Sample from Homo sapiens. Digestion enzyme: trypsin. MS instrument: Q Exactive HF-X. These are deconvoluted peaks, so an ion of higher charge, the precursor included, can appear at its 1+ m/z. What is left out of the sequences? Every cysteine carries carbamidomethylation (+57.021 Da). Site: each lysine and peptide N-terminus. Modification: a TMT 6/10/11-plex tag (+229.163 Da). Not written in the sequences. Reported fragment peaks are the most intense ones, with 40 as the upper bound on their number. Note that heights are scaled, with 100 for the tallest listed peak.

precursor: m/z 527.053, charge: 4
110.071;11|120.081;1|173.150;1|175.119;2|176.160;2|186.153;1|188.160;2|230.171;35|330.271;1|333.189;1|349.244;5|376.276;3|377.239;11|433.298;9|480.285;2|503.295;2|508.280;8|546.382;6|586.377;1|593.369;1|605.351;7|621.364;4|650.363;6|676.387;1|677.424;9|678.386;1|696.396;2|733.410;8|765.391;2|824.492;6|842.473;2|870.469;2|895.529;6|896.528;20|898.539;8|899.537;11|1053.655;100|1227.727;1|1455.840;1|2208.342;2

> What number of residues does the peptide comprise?
15 residues long.

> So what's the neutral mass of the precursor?
Neutral mass: 2104.183 Da; formula: (m/z − 1.00728) × 4.

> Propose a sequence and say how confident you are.
FLDAGHKLN[Deamidated]FAVASR (confident, 99%)

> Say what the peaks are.
110.071 = imm. H, 120.081 = imm. F, 175.119 = y1+, 230.171 = whole tag, 333.189 = y3+, 349.244 = a1+, 377.239 = b1+, 503.295 = y5+, 586.377 = KLN[Deamidated] internal, 605.351 = b3+, 650.363 = y6+, 676.387 = b4+, 678.386 = y10-NH3++, 733.410 = b5+, 765.391 = y7+, 842.473 = a6+, 870.469 = b6+, 1227.727 = b7+, 1455.840 = b9+

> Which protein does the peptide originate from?
Protein disulfide-isomerase A3 (PDIA3, P30101), residues 290 to 304.

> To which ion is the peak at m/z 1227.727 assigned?
The peak at m/z 1227.727 is the ion b7+, which here means the first 7 residues (FLDAGHK), charge 1+.

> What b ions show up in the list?
b1, b3, b4, b5, b6, b7 and b9.